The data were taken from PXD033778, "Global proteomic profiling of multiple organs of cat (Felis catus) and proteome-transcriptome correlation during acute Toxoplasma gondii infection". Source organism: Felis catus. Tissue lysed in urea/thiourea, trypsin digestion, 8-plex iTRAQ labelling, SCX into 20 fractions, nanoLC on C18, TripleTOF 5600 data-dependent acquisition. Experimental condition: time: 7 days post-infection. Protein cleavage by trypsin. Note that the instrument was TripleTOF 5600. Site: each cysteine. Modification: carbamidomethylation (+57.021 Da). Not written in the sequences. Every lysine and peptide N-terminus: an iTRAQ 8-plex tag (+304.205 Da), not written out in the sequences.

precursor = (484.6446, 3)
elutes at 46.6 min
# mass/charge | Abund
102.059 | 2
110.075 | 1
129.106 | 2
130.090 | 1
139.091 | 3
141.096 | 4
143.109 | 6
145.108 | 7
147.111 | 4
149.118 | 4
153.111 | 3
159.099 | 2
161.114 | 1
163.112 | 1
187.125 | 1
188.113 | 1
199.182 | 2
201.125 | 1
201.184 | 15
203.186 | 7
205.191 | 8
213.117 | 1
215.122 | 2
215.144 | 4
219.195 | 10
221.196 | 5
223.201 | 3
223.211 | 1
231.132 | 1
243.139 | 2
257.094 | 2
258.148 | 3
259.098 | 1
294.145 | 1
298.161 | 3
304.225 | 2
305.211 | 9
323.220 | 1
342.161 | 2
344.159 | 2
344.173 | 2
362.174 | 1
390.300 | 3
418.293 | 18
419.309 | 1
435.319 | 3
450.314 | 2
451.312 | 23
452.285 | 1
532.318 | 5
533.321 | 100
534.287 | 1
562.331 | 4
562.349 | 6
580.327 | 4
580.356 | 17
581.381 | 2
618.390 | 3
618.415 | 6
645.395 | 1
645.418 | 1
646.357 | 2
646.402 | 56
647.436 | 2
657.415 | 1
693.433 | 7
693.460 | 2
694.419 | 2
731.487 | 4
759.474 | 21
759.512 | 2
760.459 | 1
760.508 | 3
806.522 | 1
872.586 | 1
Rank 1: IDILIEK (70%) / LDLLLEK (30%)
Mass alone cannot separate the I and L versions.
Neutral mass: 1450.912 Da
Matched peaks (top candidate): {"533.32": "b2", "646.40": "b3", "451.31": "y1", "759.47": "b4", "418.29": "b1", "580.36": "y2", "305.21": "intact tag", "693.43": "y3", "562.35": "y2-H2O", "618.42": "a3", "731.49": "a4", "390.30": "a1", "806.52": "y4"}